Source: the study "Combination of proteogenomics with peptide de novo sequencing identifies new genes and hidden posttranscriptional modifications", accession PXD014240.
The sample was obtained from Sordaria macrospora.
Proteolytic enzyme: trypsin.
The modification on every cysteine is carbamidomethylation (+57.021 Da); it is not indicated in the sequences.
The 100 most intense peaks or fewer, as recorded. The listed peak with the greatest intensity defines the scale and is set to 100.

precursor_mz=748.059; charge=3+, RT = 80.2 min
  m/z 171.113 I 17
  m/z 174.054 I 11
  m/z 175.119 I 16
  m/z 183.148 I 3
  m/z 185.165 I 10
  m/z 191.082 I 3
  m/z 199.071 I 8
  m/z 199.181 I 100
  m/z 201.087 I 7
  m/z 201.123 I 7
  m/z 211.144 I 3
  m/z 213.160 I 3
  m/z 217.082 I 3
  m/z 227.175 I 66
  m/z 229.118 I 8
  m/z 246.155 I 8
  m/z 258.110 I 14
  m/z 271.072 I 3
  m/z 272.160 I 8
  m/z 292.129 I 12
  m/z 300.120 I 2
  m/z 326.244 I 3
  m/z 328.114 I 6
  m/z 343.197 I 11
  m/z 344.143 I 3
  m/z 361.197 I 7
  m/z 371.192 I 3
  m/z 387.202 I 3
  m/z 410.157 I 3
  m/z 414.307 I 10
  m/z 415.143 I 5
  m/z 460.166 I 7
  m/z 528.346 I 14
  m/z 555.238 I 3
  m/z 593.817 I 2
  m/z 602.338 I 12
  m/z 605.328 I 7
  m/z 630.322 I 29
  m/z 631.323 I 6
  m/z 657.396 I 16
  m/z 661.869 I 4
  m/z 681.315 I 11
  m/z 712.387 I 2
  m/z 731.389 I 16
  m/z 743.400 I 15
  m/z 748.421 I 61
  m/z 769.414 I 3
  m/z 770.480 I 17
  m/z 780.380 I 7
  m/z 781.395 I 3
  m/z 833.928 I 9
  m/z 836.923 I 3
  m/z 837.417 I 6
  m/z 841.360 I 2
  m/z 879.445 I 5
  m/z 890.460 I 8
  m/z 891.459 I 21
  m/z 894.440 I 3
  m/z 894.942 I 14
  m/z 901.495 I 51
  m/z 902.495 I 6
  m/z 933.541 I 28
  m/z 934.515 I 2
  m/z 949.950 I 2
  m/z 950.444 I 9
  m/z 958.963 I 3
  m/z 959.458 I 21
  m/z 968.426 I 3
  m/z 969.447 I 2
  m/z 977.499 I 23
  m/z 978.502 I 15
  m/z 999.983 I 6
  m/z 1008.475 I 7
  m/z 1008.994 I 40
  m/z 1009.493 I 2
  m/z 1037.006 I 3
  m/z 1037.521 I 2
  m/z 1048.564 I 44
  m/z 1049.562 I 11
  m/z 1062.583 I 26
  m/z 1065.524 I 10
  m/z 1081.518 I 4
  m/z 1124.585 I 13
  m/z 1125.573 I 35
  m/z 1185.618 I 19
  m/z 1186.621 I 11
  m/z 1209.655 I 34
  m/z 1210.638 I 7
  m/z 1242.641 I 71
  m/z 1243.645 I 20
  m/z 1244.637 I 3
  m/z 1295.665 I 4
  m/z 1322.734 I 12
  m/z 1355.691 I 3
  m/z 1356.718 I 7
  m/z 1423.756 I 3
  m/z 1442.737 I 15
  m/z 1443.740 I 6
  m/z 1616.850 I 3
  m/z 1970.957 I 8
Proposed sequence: ILVEDTESIGHFGIEQLWR (99%)
Mods: none | Calculated mass: 2241.1430 Da | Share of listed intensity explained: 41% | Cleavages seen: 13 of 18 | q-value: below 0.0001 | Protein match: USP domain-containing protein (SMACR_06496, A0A8S8ZJD6) | Protein positions: 919-937 | Organism: Sordaria macrospora | Order not shown by the fragments: T6-E7, S8-I9, G13-I14, Q16-L17
Annotated peaks:
175.119  y1
199.181  a2
227.175  b2
326.244  b3
344.143  int VED
361.197  y2
371.192  int IEQ
602.338  y4
731.389  y5
836.923  y14++
894.440  y15++
901.495  y7
902.495  y7 13C
949.950  y16-H2O++
950.444  y16-NH3++
958.963  y16++
999.983  y17-NH3++
1008.475  y17++
1048.564  y8
1049.562  y8 13C
1185.618  y9
1186.621  y9 13C
1242.641  y10
1243.645  y10 13C
1244.637  y10 13C2
1442.737  y12
1443.740  y12 13C